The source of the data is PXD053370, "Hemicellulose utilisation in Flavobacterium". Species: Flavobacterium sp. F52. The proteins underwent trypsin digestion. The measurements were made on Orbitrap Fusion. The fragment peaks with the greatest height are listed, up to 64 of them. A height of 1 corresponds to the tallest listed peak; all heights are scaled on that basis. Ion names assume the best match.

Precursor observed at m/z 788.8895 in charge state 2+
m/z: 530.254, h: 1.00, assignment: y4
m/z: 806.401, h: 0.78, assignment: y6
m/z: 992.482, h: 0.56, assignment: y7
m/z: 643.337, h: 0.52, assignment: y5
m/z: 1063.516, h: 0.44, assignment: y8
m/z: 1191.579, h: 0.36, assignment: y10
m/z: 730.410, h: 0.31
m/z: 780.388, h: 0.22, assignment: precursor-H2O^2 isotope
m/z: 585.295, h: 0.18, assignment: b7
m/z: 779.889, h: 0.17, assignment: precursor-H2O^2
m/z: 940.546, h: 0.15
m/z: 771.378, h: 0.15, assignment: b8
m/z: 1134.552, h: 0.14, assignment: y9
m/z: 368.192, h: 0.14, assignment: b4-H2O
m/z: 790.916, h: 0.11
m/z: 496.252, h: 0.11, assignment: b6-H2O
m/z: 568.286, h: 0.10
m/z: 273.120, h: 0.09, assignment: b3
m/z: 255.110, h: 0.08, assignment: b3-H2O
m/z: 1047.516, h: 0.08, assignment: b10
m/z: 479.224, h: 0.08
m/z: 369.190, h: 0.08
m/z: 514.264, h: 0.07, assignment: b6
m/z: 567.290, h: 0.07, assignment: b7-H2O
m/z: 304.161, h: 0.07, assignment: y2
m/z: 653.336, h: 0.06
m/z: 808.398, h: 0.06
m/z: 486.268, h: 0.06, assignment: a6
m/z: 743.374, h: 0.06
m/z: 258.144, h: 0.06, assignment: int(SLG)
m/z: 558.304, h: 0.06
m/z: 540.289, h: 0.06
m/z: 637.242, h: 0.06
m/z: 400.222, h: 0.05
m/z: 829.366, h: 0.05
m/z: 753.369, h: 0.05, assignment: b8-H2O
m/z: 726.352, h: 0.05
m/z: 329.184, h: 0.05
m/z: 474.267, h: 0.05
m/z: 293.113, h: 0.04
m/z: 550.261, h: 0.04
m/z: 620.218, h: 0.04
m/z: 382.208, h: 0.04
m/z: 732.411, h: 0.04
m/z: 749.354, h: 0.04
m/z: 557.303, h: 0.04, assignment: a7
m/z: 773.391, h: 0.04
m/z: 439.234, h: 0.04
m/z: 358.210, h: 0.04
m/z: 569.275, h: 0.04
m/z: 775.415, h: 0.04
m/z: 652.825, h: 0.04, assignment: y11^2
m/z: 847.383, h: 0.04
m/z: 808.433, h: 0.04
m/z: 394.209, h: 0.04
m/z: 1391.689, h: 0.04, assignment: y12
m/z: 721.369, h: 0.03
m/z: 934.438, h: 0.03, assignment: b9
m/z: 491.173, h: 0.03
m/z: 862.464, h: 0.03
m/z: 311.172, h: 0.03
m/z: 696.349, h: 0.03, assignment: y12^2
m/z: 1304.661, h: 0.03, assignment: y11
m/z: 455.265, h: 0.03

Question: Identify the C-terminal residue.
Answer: Arginine, i.e. R.

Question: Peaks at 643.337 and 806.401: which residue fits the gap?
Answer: Here the gap is 163.064, a match for tyrosine (Y) with its residue mass of 163.063.

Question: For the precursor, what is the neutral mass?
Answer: In daltons, 1575.764, from (m/z − 1.00728) × 2.

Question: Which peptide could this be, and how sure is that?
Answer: GQSLGAAWYLPEER
Confidence in the match: 99%

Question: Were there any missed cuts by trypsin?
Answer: Missed cleavages: none.

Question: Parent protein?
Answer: ATP-dependent zinc metalloprotease FtsH (ftsH, A0AA94JMX5, Flavobacterium columnare), residues 480 to 493; number of other genes with the same peptide: 4.